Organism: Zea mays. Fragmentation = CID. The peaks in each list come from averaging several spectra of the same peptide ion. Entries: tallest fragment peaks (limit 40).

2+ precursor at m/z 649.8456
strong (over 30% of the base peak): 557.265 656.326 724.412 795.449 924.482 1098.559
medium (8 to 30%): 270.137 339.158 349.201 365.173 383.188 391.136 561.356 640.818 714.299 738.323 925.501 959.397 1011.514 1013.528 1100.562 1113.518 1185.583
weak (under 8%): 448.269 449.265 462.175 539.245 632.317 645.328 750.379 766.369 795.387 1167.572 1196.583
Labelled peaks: 349.201 y3 | 448.269 y4 | 561.356 y5 | 724.412 y6 | 795.449 y7 | 924.482 y8 | 1011.514 y9 | 1098.559 y10 | 1185.583 y11 | 738.323 b7 | 1167.572 y11-18 | 270.137 b3-18 | 557.265 b6-18 | 640.818 parent-18^2 | 391.136 internal-SSSE | 925.501 y8 isotope
Sequence: LSSSEAYIVTTK
Certainty: 0.99
Elemental formula: C57H95N13O21 | Matched intensity: 61% | Cleavages seen: 9 of 11